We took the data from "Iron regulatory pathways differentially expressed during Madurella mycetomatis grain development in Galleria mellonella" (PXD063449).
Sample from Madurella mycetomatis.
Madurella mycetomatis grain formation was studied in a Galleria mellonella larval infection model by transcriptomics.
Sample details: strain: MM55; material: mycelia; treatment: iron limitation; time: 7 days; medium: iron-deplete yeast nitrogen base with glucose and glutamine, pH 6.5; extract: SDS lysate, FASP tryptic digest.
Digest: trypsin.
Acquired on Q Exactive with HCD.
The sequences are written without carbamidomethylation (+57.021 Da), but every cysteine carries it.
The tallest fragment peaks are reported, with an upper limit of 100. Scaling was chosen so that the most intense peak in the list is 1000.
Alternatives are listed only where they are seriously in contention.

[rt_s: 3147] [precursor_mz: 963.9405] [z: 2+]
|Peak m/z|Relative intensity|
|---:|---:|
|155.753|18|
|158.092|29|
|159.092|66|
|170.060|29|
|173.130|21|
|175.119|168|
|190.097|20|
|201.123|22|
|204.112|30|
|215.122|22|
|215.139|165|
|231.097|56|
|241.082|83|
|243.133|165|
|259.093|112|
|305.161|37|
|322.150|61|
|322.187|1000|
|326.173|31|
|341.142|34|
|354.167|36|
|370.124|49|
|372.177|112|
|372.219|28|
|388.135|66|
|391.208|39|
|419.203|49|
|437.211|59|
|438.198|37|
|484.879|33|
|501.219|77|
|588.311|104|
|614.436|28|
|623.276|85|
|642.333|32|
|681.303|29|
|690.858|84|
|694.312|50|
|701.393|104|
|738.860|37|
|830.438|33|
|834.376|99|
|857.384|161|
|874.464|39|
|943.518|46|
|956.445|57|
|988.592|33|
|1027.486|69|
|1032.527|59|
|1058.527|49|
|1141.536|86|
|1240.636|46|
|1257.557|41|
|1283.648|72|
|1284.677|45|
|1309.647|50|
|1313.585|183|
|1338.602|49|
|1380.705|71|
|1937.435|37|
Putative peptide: IEEELGDNAVYAGEN[Deamidated]FR (prob. 0.99)
Formula: C83H123N21O32
Share of listed intensity explained: 66%
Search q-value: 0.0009
Protein: Enolase (MMYC01_204193, A0A175W3F4)
Position in protein: 417-433
Organism: Madurella mycetomatis
Precursor neutral mass: 1925.866 Da
Residues the ladder does not order: I1-E2, G6-D7, G13-E14
Ions assigned:
ion	m/z
y1-NH3+	158.092
y1+	175.119
a2+	215.139
int EE-CO	231.097
int EE-H2O	241.082
b2+	243.133
int EE	259.093
y2-NH3+	305.161
y2+	322.187
b3-H2O+	354.167
int EEE-H2O	370.124
b3+	372.177
int EEE	388.135
y3-H2O+	419.203
y3+	437.211
b4+	501.219
y5+	623.276
y6+	694.312
y15-NH3++	834.376
y7+	857.384
y8+	956.445
y9+	1027.486
y10+	1141.536
y12+	1313.585